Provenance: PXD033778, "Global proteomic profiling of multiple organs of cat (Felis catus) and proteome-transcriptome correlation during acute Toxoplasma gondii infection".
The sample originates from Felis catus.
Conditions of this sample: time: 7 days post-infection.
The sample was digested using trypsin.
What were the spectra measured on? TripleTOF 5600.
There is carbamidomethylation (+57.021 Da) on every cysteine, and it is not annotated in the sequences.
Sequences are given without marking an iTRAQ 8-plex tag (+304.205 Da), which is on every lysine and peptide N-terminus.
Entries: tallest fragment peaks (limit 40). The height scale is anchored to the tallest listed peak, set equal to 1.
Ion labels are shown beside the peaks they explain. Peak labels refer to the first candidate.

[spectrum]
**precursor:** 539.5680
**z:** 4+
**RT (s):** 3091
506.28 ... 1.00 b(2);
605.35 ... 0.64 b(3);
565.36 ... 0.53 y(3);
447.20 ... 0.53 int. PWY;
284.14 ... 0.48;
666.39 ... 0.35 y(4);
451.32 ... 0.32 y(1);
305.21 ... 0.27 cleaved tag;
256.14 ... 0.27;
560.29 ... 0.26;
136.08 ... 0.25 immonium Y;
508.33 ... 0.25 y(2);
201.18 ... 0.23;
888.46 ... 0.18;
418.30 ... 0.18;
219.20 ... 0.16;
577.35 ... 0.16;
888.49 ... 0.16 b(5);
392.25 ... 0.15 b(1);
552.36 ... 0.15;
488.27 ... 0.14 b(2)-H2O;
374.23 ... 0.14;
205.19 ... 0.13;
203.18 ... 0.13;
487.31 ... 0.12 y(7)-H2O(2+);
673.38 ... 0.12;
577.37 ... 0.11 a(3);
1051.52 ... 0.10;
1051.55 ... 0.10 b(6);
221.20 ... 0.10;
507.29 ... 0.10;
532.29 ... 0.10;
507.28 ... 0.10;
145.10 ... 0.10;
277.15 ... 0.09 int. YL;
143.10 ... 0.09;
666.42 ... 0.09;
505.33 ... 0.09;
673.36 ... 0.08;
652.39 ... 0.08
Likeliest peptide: SNVPWYLIVITGGK
How sure: almost certain
Lower-ranked matches: -
Modifications: only the fixed ones
Elemental formula: C88[13C]14H163N23[15N]2O25
Calculated mass: 2154.2662 Da
Error: -10.8 ppm
Source protein: Collagen alpha-4(VI) chain-like (COL6A3, A0ABI7ZRI3)
Measured neutral mass: 2154.243 Da
Order taken from the database: P4-W5, L7-I10